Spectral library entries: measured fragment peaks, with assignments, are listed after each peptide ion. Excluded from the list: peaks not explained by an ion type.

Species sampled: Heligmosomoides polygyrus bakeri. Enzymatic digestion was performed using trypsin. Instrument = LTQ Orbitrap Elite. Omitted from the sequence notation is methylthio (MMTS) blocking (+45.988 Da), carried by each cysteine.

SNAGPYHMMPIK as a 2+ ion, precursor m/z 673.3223
110.071(37) (immonium H)
130.086(235) (y1-NH3)
147.112(566) (y1)
174.088(99) (a2)
183.148(139) (internal PI-CO)
202.082(999) (b2)
211.144(95) (internal PI)
256.094(46) (b3-NH3)
260.195(104) (y2)
273.119(300) (b3)
313.114(83) (b4-NH3)
330.141(128) (b4)
357.250(750) (y3)
378.696(46) (y6^2+)
400.147(37) (internal HMM)
488.291(205) (y4)
495.202(68) (b9^2+)
508.757(314) (y8^2+)
529.224(50) (internal PYHM)
535.214(51) (b10-NH3^2+)
537.268(589) (y9^2+)
543.729(98) (b10^2+)
572.787(593) (y10^2+)
619.332(178) (y5)
629.808(171) (y11^2+)
660.264(89) (internal PYHMM)
664.812(321) (p-NH3^2+)
699.322(64) (a7)
727.317(126) (b7)
756.391(230) (y6)
830.363(41) (a8)
841.330(55) (b8-NH3)
858.357(221) (b8)
919.454(82) (y7)
961.402(55) (a9)
972.371(100) (b9-NH3)
989.397(473) (b9)
1016.506(403) (y8)
1073.527(483) (y9)
1086.447(46) (b10)
1144.564(294) (y10)
1171.542(55) (a11)
1199.534(197) (b11)
Chance of being right: 99%

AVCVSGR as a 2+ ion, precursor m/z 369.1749
143.117(601) (a2)
158.092(21) (y1-NH3)
171.112(203) (b2)
175.119(47) (y1)
215.116(19) (y2-NH3)
302.146(61) (y3-NH3)
319.171(164) (y3)
418.242(145) (y4)
550.215(22) (y5-NH3)
567.238(999) (y5)
666.309(24) (y6)
Chance of being right: 99%

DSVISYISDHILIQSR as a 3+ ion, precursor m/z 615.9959
110.070(25) (immonium H)
136.075(91) (immonium Y)
203.066(157) (b2)
213.158(28) (internal VI)
262.151(38) (y2)
284.124(383) (b3-H2O)
302.133(220) (b3)
390.210(90) (y3)
433.763(63) (y7^2+)
503.298(77) (y4)
534.793(139) (y9^2+)
591.335(206) (y10^2+)
672.867(243) (y11^2+)
707.376(99) (y12-H2O^2+)
716.383(999) (y12^2+)
729.461(113) (y6)
763.926(56) (y13-H2O^2+)
772.924(716) (y13^2+)
822.462(92) (y14^2+)
866.520(94) (y7)
981.548(59) (y8)
1068.579(256) (y9)
1181.661(51) (y10)
Chance of being right: 99%

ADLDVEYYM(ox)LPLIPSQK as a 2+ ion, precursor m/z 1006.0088
215.102(19) (internal DV)
229.118(48) (internal DL)
258.144(16) (y2-NH3)
275.170(32) (y2)
300.159(42) (b3)
313.151(29) (internal PSQ)
324.227(15) (internal LPL)
362.204(48) (y3)
397.171(20) (b4-H2O)
415.182(196) (b4)
424.187(13) (internal YM(ox)L)
441.243(58) (y4-H2O)
443.215(20) (internal DLDV)
459.256(999) (y4)
474.170(25) (internal YYM(ox))
486.257(46) (a5)
514.252(83) (b5)
587.256(16) (internal YYM(ox)L)
625.284(16) (b6-H2O)
643.295(72) (b6)
782.477(259) (y7)
806.358(56) (b7)
895.562(75) (y8)
969.420(44) (b8)
974.004(16) (p-CH4SO^2+)
978.598(17) (y9-CH4SO)
1042.599(75) (y9)
1098.441(13) (b9-H2O)
1116.454(67) (b9)
1141.667(27) (y10-CH4SO)
1205.660(110) (y10)
1229.540(49) (b10)
1304.730(26) (y11-CH4SO)
1368.724(104) (y11)
1433.767(25) (y12-CH4SO)
1497.766(86) (y12)
1552.766(13) (b13)
1596.838(13) (y13)
Chance of being right: 99%

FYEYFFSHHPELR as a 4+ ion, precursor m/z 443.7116
110.070(92) (immonium H)
120.080(999) (immonium F)
136.075(437) (immonium Y)
175.119(34) (y1)
197.103(17) (internal SH-CO)
225.098(87) (internal SH)
257.651(105) (y4^2+)
265.118(195) (internal YE-CO)
283.144(245) (a2)
293.113(122) (internal YE)
311.139(150) (b2)
326.182(85) (y5^2+)
341.509(27) (y8^3+)
344.146(30) (internal SHH-H2O)
354.156(22) (internal FSH-H2O)
362.157(41) (internal SHH)
372.167(40) (internal FSH)
390.532(25) (y9^3+)
394.711(114) (y6^2+)
417.246(35) (y3)
422.171(14) (b3-H2O)
429.221(17) (y7-H2O^2+)
440.182(144) (b3)
456.178(22) (internal YEY)
497.273(11) (y4-NH3)
502.758(32) (y8-H2O^2+)
511.763(276) (y8^2+)
514.299(344) (y4)
575.254(21) (a4)
585.297(170) (y9^2+)
603.246(27) (b4)
651.358(191) (y5)
657.823(12) (y10-H2O^2+)
666.829(149) (y10^2+)
722.341(32) (y11-H2O^2+)
731.351(59) (y11^2+)
788.416(26) (y6)
875.450(33) (y7)
1022.518(19) (y8)
Chance of being right: 99%